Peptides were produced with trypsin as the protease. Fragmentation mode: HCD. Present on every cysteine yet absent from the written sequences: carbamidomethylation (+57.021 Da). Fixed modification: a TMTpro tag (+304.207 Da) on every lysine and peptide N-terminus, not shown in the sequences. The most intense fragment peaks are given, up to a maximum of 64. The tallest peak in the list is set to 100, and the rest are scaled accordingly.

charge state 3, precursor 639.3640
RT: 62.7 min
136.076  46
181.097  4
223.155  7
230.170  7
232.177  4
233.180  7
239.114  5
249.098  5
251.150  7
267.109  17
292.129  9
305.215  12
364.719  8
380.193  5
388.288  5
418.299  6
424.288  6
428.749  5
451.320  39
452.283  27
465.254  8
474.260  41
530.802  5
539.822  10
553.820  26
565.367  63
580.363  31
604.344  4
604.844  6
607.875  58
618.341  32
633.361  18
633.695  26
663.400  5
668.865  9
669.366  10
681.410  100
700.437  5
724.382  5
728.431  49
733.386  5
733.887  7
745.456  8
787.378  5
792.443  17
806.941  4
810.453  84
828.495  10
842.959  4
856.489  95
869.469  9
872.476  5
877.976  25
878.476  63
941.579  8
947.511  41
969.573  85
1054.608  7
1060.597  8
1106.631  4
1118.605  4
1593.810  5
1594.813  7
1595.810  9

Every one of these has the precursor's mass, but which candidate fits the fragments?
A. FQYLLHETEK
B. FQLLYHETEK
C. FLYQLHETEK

Option C, FLYQLHETEK. How many b and y ions does each candidate match? 16 for A, 13 for B and 18 for C.

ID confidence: 99%
Labelled peaks: 136.076 [imm(Y)] | 223.155 [int. LH-28] | 239.114 [int. HE-28] | 249.098 [int. HE-18] | 251.150 [int. LH] | 267.109 [int. HE] | 292.129 [int. YQ] | 305.215 [whole tag] | 380.193 [int. LHE] | 424.288 [a1] | 451.320 [y1] | 452.283 [b1] | 465.254 [y5-18^2] | 474.260 [y5^2] | 530.802 [y6^2] | 553.820 [b6^2] | 565.367 [b2] | 580.363 [y2] | 618.341 [b7^2] | 633.361 [p-18^3] | 633.695 [p-17^3] | 663.400 [y3-18] | 668.865 [b8^2] | 669.366 [b8^2 M+1] | 681.410 [y3] | 700.437 [a3] | 724.382 [b9-18^2] | 728.431 [b3] | 733.386 [b9^2] | 733.887 [b9^2 M+1] | 792.443 [y4-18] | 810.453 [y4] | 828.495 [a4] | 856.489 [b4] | 941.579 [a5] | 947.511 [y5] | 969.573 [b5] | 1060.597 [y6] | 1106.631 [b6]